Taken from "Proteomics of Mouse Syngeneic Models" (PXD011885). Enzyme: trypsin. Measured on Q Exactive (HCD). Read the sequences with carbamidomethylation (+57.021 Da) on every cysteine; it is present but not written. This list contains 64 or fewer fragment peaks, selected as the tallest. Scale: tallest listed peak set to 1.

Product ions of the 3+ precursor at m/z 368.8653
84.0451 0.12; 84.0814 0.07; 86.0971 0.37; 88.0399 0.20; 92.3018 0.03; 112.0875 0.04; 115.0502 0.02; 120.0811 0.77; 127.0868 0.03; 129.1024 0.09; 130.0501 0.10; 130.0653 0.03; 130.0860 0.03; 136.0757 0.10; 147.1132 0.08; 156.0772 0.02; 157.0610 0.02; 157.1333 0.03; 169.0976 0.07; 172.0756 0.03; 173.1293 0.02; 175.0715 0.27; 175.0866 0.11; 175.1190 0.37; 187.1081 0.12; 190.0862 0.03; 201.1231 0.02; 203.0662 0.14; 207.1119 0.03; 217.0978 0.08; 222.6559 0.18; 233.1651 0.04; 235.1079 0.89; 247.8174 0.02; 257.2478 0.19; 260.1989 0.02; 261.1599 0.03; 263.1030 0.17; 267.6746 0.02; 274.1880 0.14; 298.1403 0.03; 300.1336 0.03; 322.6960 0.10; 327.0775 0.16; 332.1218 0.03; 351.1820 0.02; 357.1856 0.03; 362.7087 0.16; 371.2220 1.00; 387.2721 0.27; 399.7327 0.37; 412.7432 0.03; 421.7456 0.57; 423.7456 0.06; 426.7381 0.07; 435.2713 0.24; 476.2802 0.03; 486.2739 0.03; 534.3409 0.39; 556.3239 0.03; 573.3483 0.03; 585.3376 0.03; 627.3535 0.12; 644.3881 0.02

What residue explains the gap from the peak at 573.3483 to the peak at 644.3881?
The residue matching the gap of 71.0398 is alanine (A), residue mass 71.0371.

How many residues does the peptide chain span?
9 residues long.

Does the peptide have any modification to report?
None.

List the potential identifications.
DFTPAELRR
Confidence: firm

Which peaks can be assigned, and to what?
{"y1+": 175.1190, "y3++": 222.6559, "y4+": 573.3483, "y5+": 644.3881, "y5++": 322.6960, "y6++": 371.2220, "y6+++": 247.8174, "y7++": 421.7456, "b2+": 263.1030, "y4-NH3+": 556.3239, "y5-NH3+": 627.3535, "y6-NH3++": 362.7087, "y7-H2O++": 412.7432, "y8-H2O++": 486.2739, "a1+": 88.0399, "a2+": 235.1079, "int. PA": 169.0976, "int. PAE": 298.1403, "imm. E-H2O": 84.0451, "imm. L/I": 86.0971, "imm. R-NH3": 112.0875, "imm. F": 120.0811}